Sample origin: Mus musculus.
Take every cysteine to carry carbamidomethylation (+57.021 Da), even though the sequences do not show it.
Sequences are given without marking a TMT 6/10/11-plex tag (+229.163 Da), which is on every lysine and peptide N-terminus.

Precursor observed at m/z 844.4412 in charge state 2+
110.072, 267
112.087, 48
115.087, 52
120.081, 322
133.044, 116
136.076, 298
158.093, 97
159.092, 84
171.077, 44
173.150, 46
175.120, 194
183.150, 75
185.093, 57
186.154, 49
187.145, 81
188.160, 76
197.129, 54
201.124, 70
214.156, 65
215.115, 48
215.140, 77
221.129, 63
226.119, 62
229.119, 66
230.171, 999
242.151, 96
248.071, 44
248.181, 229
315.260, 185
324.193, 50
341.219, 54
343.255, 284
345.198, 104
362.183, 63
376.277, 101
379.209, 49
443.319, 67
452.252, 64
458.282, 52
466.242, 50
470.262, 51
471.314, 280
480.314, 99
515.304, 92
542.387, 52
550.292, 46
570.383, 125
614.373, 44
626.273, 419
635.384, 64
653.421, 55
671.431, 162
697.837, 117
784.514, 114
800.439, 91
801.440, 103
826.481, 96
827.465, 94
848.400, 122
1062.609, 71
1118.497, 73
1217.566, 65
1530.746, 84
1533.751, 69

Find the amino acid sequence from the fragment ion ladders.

The precursor m/z of 844.4412 at charge 2+ translates to a neutral mass of 1686.868 Da.

Take water plus a proton (19.018) as the start and read the y series from the C-terminus:
y1 175.120: +156.102 = R
y3 379.209: +204.089 = a gap that could be F + G
y4 466.242: +87.033 = S
y5 626.273: +160.031 = C(+57.02)
y ion 1118.497: +492.224 = an unresolved gap
y ion 1217.566: +99.069 = V
Gap between the last y ion and the whole peptide (MH+): 470.31 = a gap that could be L/I + Q, after taking off the terminal +229.16

b-ion series, N-terminus onward, starting at 1.007 (a proton):
b1 343.255: +342.248 = L/I with the terminal +229.16
b2 471.314: +128.059 = Q
b3 570.383: +99.069 = V
b4 671.431: +101.048 = T
b5 784.514: +113.083 = L/I
b7 1062.609: +278.095 = a gap that could be D + Y, or F + M, or M + M(+15.99)

Result: LQVTL[gap 278.095]CS[gap 204.089]R, incomplete where a mass is shown. L stands for leucine or isoleucine, which have the same mass.

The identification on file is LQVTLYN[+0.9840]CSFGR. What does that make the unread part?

278.095 Da is YN[+0.9840], whose residues add up to 278.090.
204.089 Da is FG, whose residues add up to 204.090.
Calculated mass 1686.860 Da; observed 1686.868 Da.

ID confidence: secure
What each peak is: y1 (175.120), y3 (379.209), y4 (466.242), y5 (626.273), y9 (1118.497), y10 (1217.566), b1 (343.255), b2 (471.314), b3 (570.383), b4 (671.431), b5 (784.514), b7 (1062.609), y1-NH3 (158.093), y2-NH3 (215.115), y3-NH3 (362.183), b4-H2O (653.421), a1 (315.260), a2 (443.319), a3 (542.387), int(TL-CO) (187.145), int(TL-H2O) (197.129), int(VT) (201.124), int(TL) (215.140), int(CS) (248.071), R-NH3 immonium (112.087), F immonium (120.081), C(cam) immonium (133.044), Y immonium (136.076), cleaved tag (230.171)